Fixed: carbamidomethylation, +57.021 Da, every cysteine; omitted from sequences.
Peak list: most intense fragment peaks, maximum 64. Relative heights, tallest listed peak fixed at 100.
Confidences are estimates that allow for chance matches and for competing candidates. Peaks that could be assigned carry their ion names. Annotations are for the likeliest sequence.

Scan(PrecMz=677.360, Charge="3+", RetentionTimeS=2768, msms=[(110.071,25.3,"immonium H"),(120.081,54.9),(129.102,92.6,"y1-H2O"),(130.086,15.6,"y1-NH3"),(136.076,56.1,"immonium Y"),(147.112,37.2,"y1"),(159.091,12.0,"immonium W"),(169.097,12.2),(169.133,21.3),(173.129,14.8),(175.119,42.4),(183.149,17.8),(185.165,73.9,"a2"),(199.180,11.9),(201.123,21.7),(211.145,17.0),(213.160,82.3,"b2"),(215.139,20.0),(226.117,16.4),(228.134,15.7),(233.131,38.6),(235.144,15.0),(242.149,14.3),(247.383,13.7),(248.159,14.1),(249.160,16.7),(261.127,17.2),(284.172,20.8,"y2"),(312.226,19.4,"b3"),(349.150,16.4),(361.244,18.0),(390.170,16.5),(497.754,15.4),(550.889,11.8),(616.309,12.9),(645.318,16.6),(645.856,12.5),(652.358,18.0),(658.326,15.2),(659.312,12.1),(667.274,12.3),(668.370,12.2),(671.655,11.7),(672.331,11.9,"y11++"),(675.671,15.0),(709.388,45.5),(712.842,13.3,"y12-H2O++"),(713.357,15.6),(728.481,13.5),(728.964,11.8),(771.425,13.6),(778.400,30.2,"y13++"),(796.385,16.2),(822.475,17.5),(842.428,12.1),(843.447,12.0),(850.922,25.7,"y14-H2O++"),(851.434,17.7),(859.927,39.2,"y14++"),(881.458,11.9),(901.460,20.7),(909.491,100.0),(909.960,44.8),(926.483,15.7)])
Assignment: VLVYLVTAERVWSDDHK (probable, 90%)
Formula: C93H144N24O27 | Share of listed intensity explained: 36% | Precursor neutral mass: 2029.058 Da

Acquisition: Sample details: run type: standard. Acquired with HCD fragmentation. No biological sample was used; the peptides were synthesised.